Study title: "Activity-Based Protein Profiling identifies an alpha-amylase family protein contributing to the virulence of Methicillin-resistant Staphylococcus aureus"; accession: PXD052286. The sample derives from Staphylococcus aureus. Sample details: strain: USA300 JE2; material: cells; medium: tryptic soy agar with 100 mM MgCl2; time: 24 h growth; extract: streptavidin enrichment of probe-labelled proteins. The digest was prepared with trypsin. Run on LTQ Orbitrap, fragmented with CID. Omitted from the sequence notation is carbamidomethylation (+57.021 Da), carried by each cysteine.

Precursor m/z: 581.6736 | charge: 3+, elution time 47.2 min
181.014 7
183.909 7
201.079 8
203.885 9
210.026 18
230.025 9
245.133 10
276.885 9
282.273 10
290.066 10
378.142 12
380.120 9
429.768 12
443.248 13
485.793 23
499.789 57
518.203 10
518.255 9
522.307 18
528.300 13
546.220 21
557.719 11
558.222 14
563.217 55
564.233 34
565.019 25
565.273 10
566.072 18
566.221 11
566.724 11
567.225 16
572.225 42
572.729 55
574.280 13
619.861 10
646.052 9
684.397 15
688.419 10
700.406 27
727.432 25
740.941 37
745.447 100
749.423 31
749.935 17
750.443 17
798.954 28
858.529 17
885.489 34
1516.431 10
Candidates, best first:
- IMITGALGQIGTELVVK	90%
PTMs: none
Chemical formula: C78H139N19O23S
Precursor error: -1.3 ppm
Intensity explained: 35%
Bond coverage: 5 of 16
Organism: Staphylococcus aureus
Neutral mass: 1741.999 Da
Order taken from the database: I1-M2, I3-L7, G8-Q9, T12-K17
What each peak is: 745.447 -> y7+, 740.941 -> y15-H2O++, 885.489 -> b9+, 700.406 -> b7+, 727.432 -> y7-H2O+, 522.307 -> y10++, 750.443 -> y15++ M+1, 749.935 -> y15++, 858.529 -> y8+, 684.397 -> y14-H2O++, 443.248 -> TELV internal, 429.768 -> y8++, 245.133 -> b2+, 688.419 -> y6+